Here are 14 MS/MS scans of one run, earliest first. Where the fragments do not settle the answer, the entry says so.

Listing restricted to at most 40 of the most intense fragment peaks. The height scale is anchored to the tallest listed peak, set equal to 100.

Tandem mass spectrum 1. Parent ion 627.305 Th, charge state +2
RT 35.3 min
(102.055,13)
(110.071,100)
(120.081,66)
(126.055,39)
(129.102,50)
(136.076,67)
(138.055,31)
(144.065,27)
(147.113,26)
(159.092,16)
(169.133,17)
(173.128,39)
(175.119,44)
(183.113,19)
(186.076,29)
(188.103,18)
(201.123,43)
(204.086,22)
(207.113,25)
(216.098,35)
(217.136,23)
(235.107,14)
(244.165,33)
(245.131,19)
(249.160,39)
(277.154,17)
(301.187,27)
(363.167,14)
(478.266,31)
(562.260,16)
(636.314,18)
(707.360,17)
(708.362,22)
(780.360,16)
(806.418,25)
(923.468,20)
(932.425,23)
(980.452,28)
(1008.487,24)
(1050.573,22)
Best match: none found

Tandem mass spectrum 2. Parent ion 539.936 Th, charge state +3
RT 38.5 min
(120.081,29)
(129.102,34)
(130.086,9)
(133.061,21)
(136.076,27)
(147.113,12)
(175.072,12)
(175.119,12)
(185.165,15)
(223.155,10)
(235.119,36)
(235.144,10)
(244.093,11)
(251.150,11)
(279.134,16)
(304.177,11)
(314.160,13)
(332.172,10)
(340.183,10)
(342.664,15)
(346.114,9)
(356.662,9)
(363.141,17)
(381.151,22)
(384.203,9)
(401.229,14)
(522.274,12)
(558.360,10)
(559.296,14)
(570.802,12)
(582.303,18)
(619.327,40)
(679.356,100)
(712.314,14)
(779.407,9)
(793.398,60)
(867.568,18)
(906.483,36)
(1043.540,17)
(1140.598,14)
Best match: DQHPPHLNPFRPY - 0.99
Backbone bonds with an ion: 9 of 12
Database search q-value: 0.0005
Fragment annotation:
(120.081,29) "imm. F"
(129.102,34) "?"
(130.086,9) "?"
(133.061,21) "?"
(136.076,27) "imm. Y"
(147.113,12) "?"
(175.072,12) "?"
(175.119,12) "?"
(185.165,15) "?"
(223.155,10) "int. HL-28"
(235.119,36) "int. HP"
(235.144,10) "?"
(244.093,11) "b2"
(251.150,11) "int. HL"
(279.134,16) "y2"
(304.177,11) "int. FR"
(314.160,13) "?"
(332.172,10) "int. HPP"
(340.183,10) "y5^2+"
(342.664,15) "?"
(346.114,9) "?"
(356.662,9) "b6^2+"
(363.141,17) "b3-18"
(381.151,22) "b3"
(384.203,9) "?"
(401.229,14) "int. PFR"
(522.274,12) "y8^2+"
(558.360,10) "?"
(559.296,14) "int. PPHLN"
(570.802,12) "y9^2+"
(582.303,18) "y4"
(619.327,40) "y10^2+"
(679.356,100) "y5"
(712.314,14) "b6"
(779.407,9) "?"
(793.398,60) "y6"
(867.568,18) "?"
(906.483,36) "y7"
(1043.540,17) "y8"
(1140.598,14) "y9"

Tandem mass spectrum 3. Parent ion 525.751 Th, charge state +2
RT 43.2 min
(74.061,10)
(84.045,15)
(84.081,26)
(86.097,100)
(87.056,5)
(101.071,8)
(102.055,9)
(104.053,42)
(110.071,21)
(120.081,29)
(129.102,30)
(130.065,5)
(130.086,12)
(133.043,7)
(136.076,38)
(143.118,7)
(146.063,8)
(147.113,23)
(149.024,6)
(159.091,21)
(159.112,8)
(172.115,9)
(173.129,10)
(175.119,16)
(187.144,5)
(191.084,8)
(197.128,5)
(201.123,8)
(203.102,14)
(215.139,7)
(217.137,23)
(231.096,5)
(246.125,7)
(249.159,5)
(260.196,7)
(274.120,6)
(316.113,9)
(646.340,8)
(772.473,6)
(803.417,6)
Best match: MSWDEALAK - 0.55
Fragment annotation:
(74.061,10) "?"
(84.045,15) "imm. E-18"
(84.081,26) "imm. K-17"
(86.097,100) "imm. L/I"
(87.056,5) "?"
(101.071,8) "?"
(102.055,9) "imm. E"
(104.053,42) "imm. M"
(110.071,21) "?"
(120.081,29) "?"
(129.102,30) "y1-18"
(130.065,5) "?"
(130.086,12) "y1-17"
(133.043,7) "?"
(136.076,38) "?"
(143.118,7) "?"
(146.063,8) "?"
(147.113,23) "y1"
(149.024,6) "?"
(159.091,21) "imm. W"
(159.112,8) "?"
(172.115,9) "?"
(173.129,10) "?"
(175.119,16) "?"
(187.144,5) "?"
(191.084,8) "a2"
(197.128,5) "?"
(201.123,8) "y2-17"
(203.102,14) "?"
(215.139,7) "?"
(217.137,23) "?"
(231.096,5) "?"
(246.125,7) "?"
(249.159,5) "?"
(260.196,7) "?"
(274.120,6) "?"
(316.113,9) "int. DEA"
(646.340,8) "y6"
(772.473,6) "?"
(803.417,6) "?"

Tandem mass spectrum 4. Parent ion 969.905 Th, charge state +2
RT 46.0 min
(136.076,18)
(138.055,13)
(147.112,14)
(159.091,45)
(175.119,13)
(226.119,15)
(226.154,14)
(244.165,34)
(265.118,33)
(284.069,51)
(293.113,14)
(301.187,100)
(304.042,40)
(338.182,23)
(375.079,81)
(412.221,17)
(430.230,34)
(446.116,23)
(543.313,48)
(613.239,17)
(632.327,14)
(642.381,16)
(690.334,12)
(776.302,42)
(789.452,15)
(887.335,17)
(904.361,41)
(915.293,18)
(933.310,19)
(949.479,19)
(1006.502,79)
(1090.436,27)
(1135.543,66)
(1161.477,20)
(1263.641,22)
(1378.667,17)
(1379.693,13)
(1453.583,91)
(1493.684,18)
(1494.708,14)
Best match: C[Pyro-carbamidomethyl]C[Carbamidomethyl]AADDKEGC[Carbamidomethyl]FVLEGPK - 0.90
Backbone bonds with an ion: 15 of 16
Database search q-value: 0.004
Fragment annotation:
(136.076,18) "?"
(138.055,13) "?"
(147.112,14) "y1"
(159.091,45) "?"
(175.119,13) "?"
(226.119,15) "?"
(226.154,14) "y2-18"
(244.165,34) "y2"
(265.118,33) "?"
(284.069,51) "?"
(293.113,14) "?"
(301.187,100) "y3"
(304.042,40) "b2"
(338.182,23) "?"
(375.079,81) "b3"
(412.221,17) "y4-18"
(430.230,34) "y4"
(446.116,23) "b4"
(543.313,48) "y5"
(613.239,17) "?"
(632.327,14) "y11^2+"
(642.381,16) "y6"
(690.334,12) "?"
(776.302,42) "?"
(789.452,15) "y7"
(887.335,17) "?"
(904.361,41) "?"
(915.293,18) "b8-18"
(933.310,19) "b8"
(949.479,19) "y8"
(1006.502,79) "y9"
(1090.436,27) "?"
(1135.543,66) "y10"
(1161.477,20) "?"
(1263.641,22) "y11"
(1378.667,17) "y12"
(1379.693,13) "?"
(1453.583,91) "?"
(1493.684,18) "y13"
(1494.708,14) "?"

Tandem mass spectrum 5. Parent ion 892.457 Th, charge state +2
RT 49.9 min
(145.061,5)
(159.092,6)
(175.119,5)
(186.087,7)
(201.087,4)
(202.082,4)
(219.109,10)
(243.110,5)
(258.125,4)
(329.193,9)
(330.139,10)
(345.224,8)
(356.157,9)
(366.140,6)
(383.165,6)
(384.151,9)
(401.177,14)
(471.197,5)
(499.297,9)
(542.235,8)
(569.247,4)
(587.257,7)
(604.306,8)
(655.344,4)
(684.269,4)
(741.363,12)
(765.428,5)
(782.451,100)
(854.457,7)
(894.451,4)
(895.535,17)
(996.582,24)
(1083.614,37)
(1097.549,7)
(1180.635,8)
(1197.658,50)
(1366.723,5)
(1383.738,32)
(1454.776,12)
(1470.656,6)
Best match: SGGQAWNSTIPSVAVGPR - 0.99
Backbone bonds with an ion: 12 of 17
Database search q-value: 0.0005
Fragment annotation:
(145.061,5) "b2"
(159.092,6) "imm. W"
(175.119,5) "y1"
(186.087,7) "int. GQ"
(201.087,4) "?"
(202.082,4) "b3"
(219.109,10) "?"
(243.110,5) "int. GGQ"
(258.125,4) "int. AW"
(329.193,9) "y3"
(330.139,10) "b4"
(345.224,8) "?"
(356.157,9) "?"
(366.140,6) "?"
(383.165,6) "b5-18"
(384.151,9) "b5-17"
(401.177,14) "b5"
(471.197,5) "?"
(499.297,9) "y5"
(542.235,8) "?"
(569.247,4) "b6-18"
(587.257,7) "b6"
(604.306,8) "?"
(655.344,4) "?"
(684.269,4) "b7-17"
(741.363,12) "?"
(765.428,5) "y8-17"
(782.451,100) "y8"
(854.457,7) "?"
(894.451,4) "?"
(895.535,17) "y9"
(996.582,24) "y10"
(1083.614,37) "y11"
(1097.549,7) "?"
(1180.635,8) "y12-17"
(1197.658,50) "y12"
(1366.723,5) "?"
(1383.738,32) "y13"
(1454.776,12) "y14"
(1470.656,6) "?"

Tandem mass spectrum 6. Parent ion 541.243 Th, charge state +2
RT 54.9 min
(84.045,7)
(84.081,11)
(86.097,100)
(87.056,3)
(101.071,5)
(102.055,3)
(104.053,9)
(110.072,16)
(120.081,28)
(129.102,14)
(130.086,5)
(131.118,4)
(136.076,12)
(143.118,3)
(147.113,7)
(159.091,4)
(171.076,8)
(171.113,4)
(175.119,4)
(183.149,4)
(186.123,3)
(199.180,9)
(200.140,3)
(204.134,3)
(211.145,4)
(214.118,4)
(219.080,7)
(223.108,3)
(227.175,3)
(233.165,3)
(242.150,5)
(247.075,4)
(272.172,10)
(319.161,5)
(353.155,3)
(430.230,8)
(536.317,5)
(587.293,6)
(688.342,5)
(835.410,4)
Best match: DMFTWEPR - 0.85
Backbone bonds with an ion: 5 of 7
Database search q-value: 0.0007
Fragment annotation:
(84.045,7) "imm. E-18"
(84.081,11) "?"
(86.097,100) "?"
(87.056,3) "?"
(101.071,5) "?"
(102.055,3) "imm. E"
(104.053,9) "imm. M"
(110.072,16) "?"
(120.081,28) "imm. F"
(129.102,14) "?"
(130.086,5) "?"
(131.118,4) "?"
(136.076,12) "?"
(143.118,3) "?"
(147.113,7) "?"
(159.091,4) "imm. W"
(171.076,8) "?"
(171.113,4) "?"
(175.119,4) "y1"
(183.149,4) "?"
(186.123,3) "?"
(199.180,9) "?"
(200.140,3) "?"
(204.134,3) "?"
(211.145,4) "?"
(214.118,4) "?"
(219.080,7) "a2"
(223.108,3) "?"
(227.175,3) "?"
(233.165,3) "?"
(242.150,5) "?"
(247.075,4) "b2"
(272.172,10) "y2"
(319.161,5) "?"
(353.155,3) "?"
(430.230,8) "?"
(536.317,5) "?"
(587.293,6) "y4"
(688.342,5) "y5"
(835.410,4) "y6"

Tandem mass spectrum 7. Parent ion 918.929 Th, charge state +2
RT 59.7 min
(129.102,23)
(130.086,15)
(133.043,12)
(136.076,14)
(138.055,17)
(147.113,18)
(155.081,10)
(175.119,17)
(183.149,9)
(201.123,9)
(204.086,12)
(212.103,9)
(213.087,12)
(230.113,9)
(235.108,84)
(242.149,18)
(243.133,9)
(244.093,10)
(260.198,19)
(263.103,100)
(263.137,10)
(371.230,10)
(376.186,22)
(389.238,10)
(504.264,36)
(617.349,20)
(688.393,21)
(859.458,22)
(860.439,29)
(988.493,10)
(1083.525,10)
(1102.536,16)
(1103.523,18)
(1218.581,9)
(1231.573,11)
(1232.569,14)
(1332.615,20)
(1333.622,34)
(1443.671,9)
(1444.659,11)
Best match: DFLQTEN[Deamidated]EGNAIDELK - 0.85; or DFLQTENEGN[Deamidated]AIDELK - 0.05
The fragments leave the site open.
Backbone bonds with an ion: 13 of 15
Fragment annotation, assuming the first:
(129.102,23) "y1-18"
(130.086,15) "y1-17"
(133.043,12) "?"
(136.076,14) "?"
(138.055,17) "?"
(147.113,18) "y1"
(155.081,10) "?"
(175.119,17) "?"
(183.149,9) "?"
(201.123,9) "?"
(204.086,12) "?"
(212.103,9) "int. QT-18"
(213.087,12) "?"
(230.113,9) "int. QT"
(235.108,84) "a2"
(242.149,18) "int. LQ"
(243.133,9) "int. EL"
(244.093,10) "?"
(260.198,19) "y2"
(263.103,100) "b2"
(263.137,10) "?"
(371.230,10) "y3-18"
(376.186,22) "b3"
(389.238,10) "y3"
(504.264,36) "y4"
(617.349,20) "y5"
(688.393,21) "y6"
(859.458,22) "y8"
(860.439,29) "?"
(988.493,10) "y9"
(1083.525,10) "?"
(1102.536,16) "?"
(1103.523,18) "y10"
(1218.581,9) "?"
(1231.573,11) "?"
(1232.569,14) "y11"
(1332.615,20) "?"
(1333.622,34) "y12"
(1443.671,9) "y13-18"
(1444.659,11) "y13-17"

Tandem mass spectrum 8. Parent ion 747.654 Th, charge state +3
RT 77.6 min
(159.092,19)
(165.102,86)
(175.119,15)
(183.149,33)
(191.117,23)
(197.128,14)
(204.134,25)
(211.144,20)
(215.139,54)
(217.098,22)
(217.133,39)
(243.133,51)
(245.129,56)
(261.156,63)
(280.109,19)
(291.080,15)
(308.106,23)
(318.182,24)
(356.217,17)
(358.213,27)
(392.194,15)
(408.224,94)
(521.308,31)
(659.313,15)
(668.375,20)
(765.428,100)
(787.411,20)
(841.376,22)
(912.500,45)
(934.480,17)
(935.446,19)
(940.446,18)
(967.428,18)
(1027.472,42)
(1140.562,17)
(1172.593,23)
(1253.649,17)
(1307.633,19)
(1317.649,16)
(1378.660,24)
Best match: none found

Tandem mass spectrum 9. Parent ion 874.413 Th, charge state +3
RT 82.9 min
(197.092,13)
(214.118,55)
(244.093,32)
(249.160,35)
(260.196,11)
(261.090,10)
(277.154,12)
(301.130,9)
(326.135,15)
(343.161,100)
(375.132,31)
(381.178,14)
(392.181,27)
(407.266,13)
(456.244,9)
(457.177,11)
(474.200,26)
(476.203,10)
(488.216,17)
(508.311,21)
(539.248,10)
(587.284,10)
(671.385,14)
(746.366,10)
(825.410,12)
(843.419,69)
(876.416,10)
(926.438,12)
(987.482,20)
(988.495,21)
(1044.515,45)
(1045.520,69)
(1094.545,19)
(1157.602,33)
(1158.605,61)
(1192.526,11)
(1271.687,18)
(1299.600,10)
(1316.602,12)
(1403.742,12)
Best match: YLDFLSSFNVDKPAT[Phospho]PPATGDSAK - 0.85
Backbone bonds with an ion: 6 of 23
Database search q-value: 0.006
Fragment annotation:
(197.092,13) "?"
(214.118,55) "?"
(244.093,32) "?"
(249.160,35) "a2"
(260.196,11) "?"
(261.090,10) "?"
(277.154,12) "b2"
(301.130,9) "?"
(326.135,15) "?"
(343.161,100) "?"
(375.132,31) "?"
(381.178,14) "?"
(392.181,27) "b3"
(407.266,13) "?"
(456.244,9) "?"
(457.177,11) "?"
(474.200,26) "?"
(476.203,10) "?"
(488.216,17) "?"
(508.311,21) "?"
(539.248,10) "b4"
(587.284,10) "?"
(671.385,14) "?"
(746.366,10) "y8"
(825.410,12) "y9-18"
(843.419,69) "y9"
(876.416,10) "?"
(926.438,12) "?"
(987.482,20) "?"
(988.495,21) "?"
(1044.515,45) "?"
(1045.520,69) "?"
(1094.545,19) "y12-98"
(1157.602,33) "?"
(1158.605,61) "?"
(1192.526,11) "y12"
(1271.687,18) "?"
(1299.600,10) "?"
(1316.602,12) "?"
(1403.742,12) "?"

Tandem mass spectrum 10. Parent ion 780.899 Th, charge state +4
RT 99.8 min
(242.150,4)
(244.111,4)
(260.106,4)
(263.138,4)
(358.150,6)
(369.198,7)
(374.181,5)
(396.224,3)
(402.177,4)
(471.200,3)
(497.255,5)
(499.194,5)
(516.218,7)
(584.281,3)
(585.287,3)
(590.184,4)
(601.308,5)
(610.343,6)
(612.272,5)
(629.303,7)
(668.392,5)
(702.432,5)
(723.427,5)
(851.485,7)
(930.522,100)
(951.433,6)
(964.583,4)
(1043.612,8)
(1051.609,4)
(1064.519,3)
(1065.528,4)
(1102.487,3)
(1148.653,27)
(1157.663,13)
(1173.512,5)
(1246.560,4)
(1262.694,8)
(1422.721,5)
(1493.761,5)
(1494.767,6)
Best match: LVNSVAGC[Carbamidomethyl]ADDALAGLVAC[Carbamidomethyl]NPSLQLLQGHR picked at isotope +1 - 0.90
Backbone bonds with an ion: 13 of 29
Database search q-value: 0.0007
Fragment annotation:
(242.150,4) "int. LAG"
(244.111,4) "?"
(260.106,4) "?"
(263.138,4) "?"
(358.150,6) "?"
(369.198,7) "y3"
(374.181,5) "?"
(396.224,3) "b4-18"
(402.177,4) "?"
(471.200,3) "?"
(497.255,5) "y4"
(499.194,5) "?"
(516.218,7) "?"
(584.281,3) "?"
(585.287,3) "?"
(590.184,4) "?"
(601.308,5) "?"
(610.343,6) "y5"
(612.272,5) "?"
(629.303,7) "?"
(668.392,5) "?"
(702.432,5) "?"
(723.427,5) "y6"
(851.485,7) "y7"
(930.522,100) "?"
(951.433,6) "?"
(964.583,4) "y8"
(1043.612,8) "?"
(1051.609,4) "y9"
(1064.519,3) "?"
(1065.528,4) "?"
(1102.487,3) "b11"
(1148.653,27) "y10"
(1157.663,13) "?"
(1173.512,5) "b12"
(1246.560,4) "?"
(1262.694,8) "y11"
(1422.721,5) "y12"
(1493.761,5) "y13"
(1494.767,6) "y29-18^2+"

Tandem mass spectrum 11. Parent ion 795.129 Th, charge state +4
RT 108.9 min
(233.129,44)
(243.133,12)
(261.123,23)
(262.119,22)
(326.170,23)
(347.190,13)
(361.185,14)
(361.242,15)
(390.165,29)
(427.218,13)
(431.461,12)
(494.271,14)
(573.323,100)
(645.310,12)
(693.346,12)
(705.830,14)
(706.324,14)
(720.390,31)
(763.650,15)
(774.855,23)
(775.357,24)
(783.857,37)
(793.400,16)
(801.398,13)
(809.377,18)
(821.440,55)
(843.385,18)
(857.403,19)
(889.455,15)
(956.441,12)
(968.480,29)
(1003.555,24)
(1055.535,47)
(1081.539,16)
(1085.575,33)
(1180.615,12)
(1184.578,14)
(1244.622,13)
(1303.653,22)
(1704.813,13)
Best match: FNVFHWHLVDDSSFPYESFTFPDLTK picked at isotope +2 - 0.90
Backbone bonds with an ion: 12 of 25
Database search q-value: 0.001
Fragment annotation:
(233.129,44) "int. PY-28"
(243.133,12) "?"
(261.123,23) "int. PY"
(262.119,22) "b2"
(326.170,23) "int. PDL"
(347.190,13) "?"
(361.185,14) "b3"
(361.242,15) "y3"
(390.165,29) "int. PYE"
(427.218,13) "int. PDLT"
(431.461,12) "?"
(494.271,14) "?"
(573.323,100) "y5"
(645.310,12) "b5"
(693.346,12) "?"
(705.830,14) "b11^2+"
(706.324,14) "?"
(720.390,31) "y6"
(763.650,15) "?"
(774.855,23) "?"
(775.357,24) "?"
(783.857,37) "b13-18^2+"
(793.400,16) "?"
(801.398,13) "?"
(809.377,18) "?"
(821.440,55) "y7"
(843.385,18) "?"
(857.403,19) "b14-18^2+"
(889.455,15) "?"
(956.441,12) "?"
(968.480,29) "?"
(1003.555,24) "?"
(1055.535,47) "y9"
(1081.539,16) "b8"
(1085.575,33) "?"
(1180.615,12) "b9"
(1184.578,14) "y10"
(1244.622,13) "?"
(1303.653,22) "?"
(1704.813,13) "?"

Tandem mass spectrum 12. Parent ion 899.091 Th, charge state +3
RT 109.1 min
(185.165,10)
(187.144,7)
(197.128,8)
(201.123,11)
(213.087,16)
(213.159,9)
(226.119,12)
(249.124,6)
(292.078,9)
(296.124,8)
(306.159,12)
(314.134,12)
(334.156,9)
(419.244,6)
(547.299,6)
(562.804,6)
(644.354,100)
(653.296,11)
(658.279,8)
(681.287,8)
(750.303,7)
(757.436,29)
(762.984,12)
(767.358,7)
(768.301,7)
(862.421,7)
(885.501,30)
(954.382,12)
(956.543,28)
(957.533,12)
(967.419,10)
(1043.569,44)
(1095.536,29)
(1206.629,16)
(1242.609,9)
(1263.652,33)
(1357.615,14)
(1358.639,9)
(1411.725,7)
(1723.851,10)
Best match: MC[Carbamidomethyl]SEFW[Oxidation]LPDTFGYSAQLPQIMR picked at isotope +2 - 0.80; or M[Oxidation]C[Carbamidomethyl]SEFWLPDTFGYSAQLPQIMR picked at isotope +2 - 0.05
The fragments leave the site open.
Fragment annotation, assuming the first:
(185.165,10) "?"
(187.144,7) "?"
(197.128,8) "?"
(201.123,11) "?"
(213.087,16) "int. PD"
(213.159,9) "?"
(226.119,12) "int. PQ"
(249.124,6) "int. TF"
(292.078,9) "b2"
(296.124,8) "int. PDT-18"
(306.159,12) "y2"
(314.134,12) "int. PDT"
(334.156,9) "?"
(419.244,6) "y3"
(547.299,6) "y4"
(562.804,6) "?"
(644.354,100) "y5"
(653.296,11) "?"
(658.279,8) "?"
(681.287,8) "int. PDTFGY"
(750.303,7) "?"
(757.436,29) "y6"
(762.984,12) "?"
(767.358,7) "?"
(768.301,7) "?"
(862.421,7) "y15^2+"
(885.501,30) "y7"
(954.382,12) "?"
(956.543,28) "y8"
(957.533,12) "?"
(967.419,10) "?"
(1043.569,44) "y9"
(1095.536,29) "?"
(1206.629,16) "y10"
(1242.609,9) "?"
(1263.652,33) "y11"
(1357.615,14) "?"
(1358.639,9) "?"
(1411.725,7) "?"
(1723.851,10) "y15"

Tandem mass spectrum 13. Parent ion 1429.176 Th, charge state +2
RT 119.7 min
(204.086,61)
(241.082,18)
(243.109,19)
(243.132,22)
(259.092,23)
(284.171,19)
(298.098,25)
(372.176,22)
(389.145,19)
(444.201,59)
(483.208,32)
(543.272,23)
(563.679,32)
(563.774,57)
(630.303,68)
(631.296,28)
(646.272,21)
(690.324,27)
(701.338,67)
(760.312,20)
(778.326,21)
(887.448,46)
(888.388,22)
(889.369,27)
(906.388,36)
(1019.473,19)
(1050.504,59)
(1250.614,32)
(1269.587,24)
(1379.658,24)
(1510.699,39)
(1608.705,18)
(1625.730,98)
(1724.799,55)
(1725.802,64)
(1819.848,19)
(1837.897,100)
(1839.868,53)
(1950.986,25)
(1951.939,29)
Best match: ELEEYNQILVDMETVYSVASVC[Carbamidomethyl]HK picked at isotope +1 - 0.99
Backbone bonds with an ion: 17 of 23
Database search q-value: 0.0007
Fragment annotation:
(204.086,61) "?"
(241.082,18) "int. EE-18"
(243.109,19) "int. NQ"
(243.132,22) "b2"
(259.092,23) "int. EE"
(284.171,19) "y2"
(298.098,25) "int. C[Carbamidomethyl]H"
(372.176,22) "b3"
(389.145,19) "?"
(444.201,59) "y3"
(483.208,32) "b4-18"
(543.272,23) "y4"
(563.679,32) "?"
(563.774,57) "?"
(630.303,68) "y5"
(631.296,28) "?"
(646.272,21) "b5-18"
(690.324,27) "y12^2+"
(701.338,67) "y6"
(760.312,20) "b6-18"
(778.326,21) "b6"
(887.448,46) "y8"
(888.388,22) "b7-18"
(889.369,27) "b7-17"
(906.388,36) "b7"
(1019.473,19) "b8"
(1050.504,59) "y9"
(1250.614,32) "y11"
(1269.587,24) "?"
(1379.658,24) "y12"
(1510.699,39) "y13"
(1608.705,18) "y14-17"
(1625.730,98) "y14"
(1724.799,55) "y15"
(1725.802,64) "y15 isotope"
(1819.848,19) "y16-18"
(1837.897,100) "y16"
(1839.868,53) "?"
(1950.986,25) "y17"
(1951.939,29) "?"

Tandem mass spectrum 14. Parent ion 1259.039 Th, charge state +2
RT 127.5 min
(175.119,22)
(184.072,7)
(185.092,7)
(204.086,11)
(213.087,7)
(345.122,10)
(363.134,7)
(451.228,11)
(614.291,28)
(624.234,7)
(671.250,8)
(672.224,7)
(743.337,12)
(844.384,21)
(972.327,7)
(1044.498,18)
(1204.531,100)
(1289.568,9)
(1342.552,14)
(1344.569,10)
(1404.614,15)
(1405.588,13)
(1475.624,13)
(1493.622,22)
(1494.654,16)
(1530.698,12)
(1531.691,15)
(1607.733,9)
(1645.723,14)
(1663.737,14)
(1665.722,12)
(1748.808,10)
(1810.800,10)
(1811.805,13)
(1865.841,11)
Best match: C[Carbamidomethyl]TTEGSAFGLAW[Dioxidation]C[Carbamidomethyl]SLTEYFER - 0.90
Backbone bonds with an ion: 11 of 20
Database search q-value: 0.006
Fragment annotation:
(175.119,22) "y1"
(184.072,7) "?"
(185.092,7) "?"
(204.086,11) "?"
(213.087,7) "?"
(345.122,10) "b3-18"
(363.134,7) "b3"
(451.228,11) "y3"
(614.291,28) "y4"
(624.234,7) "?"
(671.250,8) "?"
(672.224,7) "?"
(743.337,12) "y5"
(844.384,21) "y6"
(972.327,7) "?"
(1044.498,18) "y8"
(1204.531,100) "y9"
(1289.568,9) "?"
(1342.552,14) "?"
(1344.569,10) "?"
(1404.614,15) "?"
(1405.588,13) "y10-17"
(1475.624,13) "y11-18"
(1493.622,22) "y11"
(1494.654,16) "?"
(1530.698,12) "?"
(1531.691,15) "?"
(1607.733,9) "?"
(1645.723,14) "y13-18"
(1663.737,14) "y13"
(1665.722,12) "?"
(1748.808,10) "?"
(1810.800,10) "y14"
(1811.805,13) "y14 isotope"
(1865.841,11) "?"

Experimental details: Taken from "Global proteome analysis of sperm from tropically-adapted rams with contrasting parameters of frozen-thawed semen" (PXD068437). Sample from Ovis aries. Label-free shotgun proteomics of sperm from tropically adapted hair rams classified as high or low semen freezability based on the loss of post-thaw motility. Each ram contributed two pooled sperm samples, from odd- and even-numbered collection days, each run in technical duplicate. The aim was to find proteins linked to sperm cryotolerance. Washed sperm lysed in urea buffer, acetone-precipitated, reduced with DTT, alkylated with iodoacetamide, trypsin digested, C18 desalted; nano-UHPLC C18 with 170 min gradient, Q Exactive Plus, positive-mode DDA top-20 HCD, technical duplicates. Experimental condition: strain: hair sheep. The protease here was trypsin. Instrument | Q Exactive Plus.